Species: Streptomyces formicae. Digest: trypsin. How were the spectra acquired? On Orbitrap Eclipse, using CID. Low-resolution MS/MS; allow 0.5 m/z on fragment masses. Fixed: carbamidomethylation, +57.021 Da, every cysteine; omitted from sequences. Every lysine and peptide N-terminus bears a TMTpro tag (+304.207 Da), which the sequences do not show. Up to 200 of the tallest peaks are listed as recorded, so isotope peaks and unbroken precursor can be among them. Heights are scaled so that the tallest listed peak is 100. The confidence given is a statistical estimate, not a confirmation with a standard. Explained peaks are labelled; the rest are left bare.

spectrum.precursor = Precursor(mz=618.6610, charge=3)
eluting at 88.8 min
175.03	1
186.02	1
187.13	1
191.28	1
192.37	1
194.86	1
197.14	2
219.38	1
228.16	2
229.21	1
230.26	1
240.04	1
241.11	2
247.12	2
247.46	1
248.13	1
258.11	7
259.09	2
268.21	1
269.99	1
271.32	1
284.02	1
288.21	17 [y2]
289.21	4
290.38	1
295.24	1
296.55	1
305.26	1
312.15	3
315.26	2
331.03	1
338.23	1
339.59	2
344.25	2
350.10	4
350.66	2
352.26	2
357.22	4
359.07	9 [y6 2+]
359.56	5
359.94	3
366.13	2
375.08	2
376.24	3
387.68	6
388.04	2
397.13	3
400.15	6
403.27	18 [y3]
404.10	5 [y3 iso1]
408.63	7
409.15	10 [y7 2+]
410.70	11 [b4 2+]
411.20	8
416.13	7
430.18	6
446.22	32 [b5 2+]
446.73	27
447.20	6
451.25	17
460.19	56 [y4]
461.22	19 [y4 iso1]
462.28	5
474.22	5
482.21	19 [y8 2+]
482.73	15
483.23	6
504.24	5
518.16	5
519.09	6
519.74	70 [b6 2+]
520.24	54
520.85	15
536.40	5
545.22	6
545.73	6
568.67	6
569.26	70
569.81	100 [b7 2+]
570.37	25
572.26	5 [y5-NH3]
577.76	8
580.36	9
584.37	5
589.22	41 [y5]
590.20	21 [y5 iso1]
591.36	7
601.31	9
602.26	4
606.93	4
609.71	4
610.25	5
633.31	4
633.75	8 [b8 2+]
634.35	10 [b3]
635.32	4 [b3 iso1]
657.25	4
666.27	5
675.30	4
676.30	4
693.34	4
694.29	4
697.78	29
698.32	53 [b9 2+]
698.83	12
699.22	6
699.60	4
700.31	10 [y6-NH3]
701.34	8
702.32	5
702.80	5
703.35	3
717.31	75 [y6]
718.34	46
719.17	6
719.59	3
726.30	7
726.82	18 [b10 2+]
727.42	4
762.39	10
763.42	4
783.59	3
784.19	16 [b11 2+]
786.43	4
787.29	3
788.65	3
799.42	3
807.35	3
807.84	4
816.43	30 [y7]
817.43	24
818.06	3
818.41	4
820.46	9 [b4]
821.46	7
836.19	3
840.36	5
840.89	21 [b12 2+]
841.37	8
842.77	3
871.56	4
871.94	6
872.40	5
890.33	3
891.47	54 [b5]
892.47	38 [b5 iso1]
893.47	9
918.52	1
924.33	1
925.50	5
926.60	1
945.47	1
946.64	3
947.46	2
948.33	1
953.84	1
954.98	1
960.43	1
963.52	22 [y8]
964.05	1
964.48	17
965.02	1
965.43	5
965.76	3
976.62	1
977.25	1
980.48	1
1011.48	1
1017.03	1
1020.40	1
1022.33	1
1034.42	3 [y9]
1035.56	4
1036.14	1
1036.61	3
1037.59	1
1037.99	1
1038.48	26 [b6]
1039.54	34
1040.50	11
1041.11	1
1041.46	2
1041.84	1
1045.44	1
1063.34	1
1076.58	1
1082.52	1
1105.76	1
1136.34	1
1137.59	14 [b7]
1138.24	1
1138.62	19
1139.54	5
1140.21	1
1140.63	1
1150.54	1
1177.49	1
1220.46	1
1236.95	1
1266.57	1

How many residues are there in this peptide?
The peptide has 13 residues.

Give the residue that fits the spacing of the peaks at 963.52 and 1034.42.
For a gap of 70.90, the match is alanine (A), with residue mass 71.04.

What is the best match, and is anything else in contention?
  ITDWAFVQEGDLR	confident, 99%

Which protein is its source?
beta-glucosidase (KY5_2943, A0A291Q8A7), residues 283 to 295.

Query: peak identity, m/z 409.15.
m/z 409.15 = y7 2+; the last 7 residues (VQEGDLR), charge 2+.

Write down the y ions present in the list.
y2, y3, y4, y5, y6, y7, y8 and y9.